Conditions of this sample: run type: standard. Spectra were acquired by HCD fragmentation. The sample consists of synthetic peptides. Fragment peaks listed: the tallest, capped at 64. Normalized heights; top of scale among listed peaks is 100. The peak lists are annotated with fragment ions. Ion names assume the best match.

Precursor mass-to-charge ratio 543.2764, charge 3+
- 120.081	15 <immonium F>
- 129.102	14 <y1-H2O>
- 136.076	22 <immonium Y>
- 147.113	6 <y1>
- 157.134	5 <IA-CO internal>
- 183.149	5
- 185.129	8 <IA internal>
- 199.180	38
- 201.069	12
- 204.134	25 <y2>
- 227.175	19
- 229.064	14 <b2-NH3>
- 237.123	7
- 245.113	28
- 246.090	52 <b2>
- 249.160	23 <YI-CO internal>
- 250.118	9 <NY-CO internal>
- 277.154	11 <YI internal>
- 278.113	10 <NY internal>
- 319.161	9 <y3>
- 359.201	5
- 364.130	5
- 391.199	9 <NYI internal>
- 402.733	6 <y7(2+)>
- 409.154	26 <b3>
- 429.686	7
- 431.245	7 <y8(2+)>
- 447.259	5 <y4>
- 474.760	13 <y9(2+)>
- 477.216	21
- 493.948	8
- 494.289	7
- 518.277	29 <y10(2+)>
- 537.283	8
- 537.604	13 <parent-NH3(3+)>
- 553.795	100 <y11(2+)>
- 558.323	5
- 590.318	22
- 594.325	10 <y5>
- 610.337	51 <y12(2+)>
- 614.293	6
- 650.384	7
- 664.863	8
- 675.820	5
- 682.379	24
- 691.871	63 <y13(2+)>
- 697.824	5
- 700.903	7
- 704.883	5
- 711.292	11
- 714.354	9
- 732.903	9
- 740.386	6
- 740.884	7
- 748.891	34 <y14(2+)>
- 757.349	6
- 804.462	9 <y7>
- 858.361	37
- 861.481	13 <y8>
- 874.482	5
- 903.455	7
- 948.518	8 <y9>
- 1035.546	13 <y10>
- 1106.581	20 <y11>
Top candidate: MNYIASSGPLFKDGK - 99%
Molecular formula: C73H114N18O22S; Intensity explained: 64%; Measured neutral mass: 1626.807 Da